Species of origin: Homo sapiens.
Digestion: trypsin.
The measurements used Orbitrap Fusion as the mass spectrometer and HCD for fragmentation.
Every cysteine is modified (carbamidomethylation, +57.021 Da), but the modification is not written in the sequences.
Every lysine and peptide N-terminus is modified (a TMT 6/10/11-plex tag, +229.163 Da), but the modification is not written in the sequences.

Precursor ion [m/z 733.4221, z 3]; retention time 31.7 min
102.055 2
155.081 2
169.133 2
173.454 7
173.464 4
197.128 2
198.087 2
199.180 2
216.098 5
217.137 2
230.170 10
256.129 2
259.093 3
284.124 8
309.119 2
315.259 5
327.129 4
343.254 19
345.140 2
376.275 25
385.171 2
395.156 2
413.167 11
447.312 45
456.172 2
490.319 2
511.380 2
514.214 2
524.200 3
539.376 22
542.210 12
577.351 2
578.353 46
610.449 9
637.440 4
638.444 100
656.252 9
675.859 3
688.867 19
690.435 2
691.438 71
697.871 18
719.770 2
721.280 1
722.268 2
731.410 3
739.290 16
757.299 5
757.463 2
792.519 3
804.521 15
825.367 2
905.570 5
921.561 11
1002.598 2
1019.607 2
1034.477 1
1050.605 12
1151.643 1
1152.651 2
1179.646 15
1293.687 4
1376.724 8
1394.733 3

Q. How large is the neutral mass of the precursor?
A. The neutral mass is 2197.244 Da, from (m/z − 1.00728) × 3.

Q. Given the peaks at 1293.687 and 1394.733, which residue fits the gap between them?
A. Delta = 101.046; match: threonine (T) (residue mass 101.048).

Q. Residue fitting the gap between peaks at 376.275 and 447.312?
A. The gap comes to 71.037. The residue that fits is alanine (A), residue mass 71.037.

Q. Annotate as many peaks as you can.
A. 102.055 imm(E); 155.081 internal-PG; 169.133 internal-PV-CO; 197.128 internal-PV; 198.087 internal-NT-H2O; 216.098 internal-NT; 230.170 cleaved tag; 259.093 internal-EE; 284.124 internal-PGE; 315.259 a1; 327.129 internal-ENT-H2O; 343.254 b1; 345.140 internal-ENT; 376.275 y1; 413.167 internal-PGEE; 447.312 y2; 511.380 a3; 539.376 b3; 542.210 internal-PGEEE; 578.353 y3; 610.449 a4; 638.444 b4; 656.252 internal-PGEEEN; 691.438 y4; 792.519 b6; 804.521 y5; 905.570 y6; 921.561 b7; 1019.607 y7; 1050.605 b8; 1179.646 b9; 1293.687 b10; 1376.724 b11-H2O; 1394.733 b11

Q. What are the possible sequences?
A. LPVVPGEEENTILMAK
Reliability: near certain, 99%

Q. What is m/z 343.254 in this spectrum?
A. Ion: b1. m/z: 343.254. Corresponds to the first residue (L), charge 1+.

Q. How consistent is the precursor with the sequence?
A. m/z (calc) = 733.4217; error = +0.5 ppm.

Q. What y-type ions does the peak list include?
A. y1, y2, y3, y4, y5, y6 and y7.